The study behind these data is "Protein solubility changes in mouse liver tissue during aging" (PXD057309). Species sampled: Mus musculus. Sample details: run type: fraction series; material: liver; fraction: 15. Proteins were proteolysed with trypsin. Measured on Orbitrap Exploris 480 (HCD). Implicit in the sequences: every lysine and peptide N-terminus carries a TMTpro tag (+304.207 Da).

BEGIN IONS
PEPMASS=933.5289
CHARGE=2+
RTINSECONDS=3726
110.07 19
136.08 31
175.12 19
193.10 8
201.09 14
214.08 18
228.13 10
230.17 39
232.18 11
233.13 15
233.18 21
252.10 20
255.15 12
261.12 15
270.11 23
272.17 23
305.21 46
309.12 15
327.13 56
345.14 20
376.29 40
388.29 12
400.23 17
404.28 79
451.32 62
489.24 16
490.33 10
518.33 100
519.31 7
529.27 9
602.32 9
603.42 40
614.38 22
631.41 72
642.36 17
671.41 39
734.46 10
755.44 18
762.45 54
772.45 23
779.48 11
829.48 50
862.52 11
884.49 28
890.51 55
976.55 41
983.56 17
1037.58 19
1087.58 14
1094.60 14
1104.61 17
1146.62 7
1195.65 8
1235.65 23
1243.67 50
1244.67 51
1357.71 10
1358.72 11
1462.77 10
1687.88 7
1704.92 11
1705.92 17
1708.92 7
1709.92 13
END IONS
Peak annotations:
451.32 y1 +K
614.38 y2 +Y
671.41 y3 +G
772.45 y4 +T
829.48 y5 +G
976.55 y6 +F
1104.61 y7 +Q
1235.65 y8 +M
1462.77 y10 +NI
404.28 b1 +V
518.33 b2 +N
631.41 b3 +I
762.45 b4 +M
890.51 b5 +Q
1037.58 b6 +F
1094.60 b7 +G
1195.65 b8 +T
1087.58 y7-NH3
376.29 a1
490.33 a2
603.42 a3
734.46 a4
862.52 a5
228.13 NI internal
136.08 immonium Y
305.21 whole tag
Peptide call: VNIMQFGTGYK
Posterior probability: 99%
Molecular formula: C73[13C]14H138N16[15N]4O22S
Calculated monoisotopic mass: 1865.0366 Da
Mass error: +3.5 ppm
Matched intensity: 56%
Cleavages seen: 10 of 10
Source protein: Protein mono-ADP-ribosyltransferase PARP4 (Parp4, E9PYK3)
Protein positions: 905-915
Taxon: Mus musculus
Precursor neutral mass: 1865.043 Da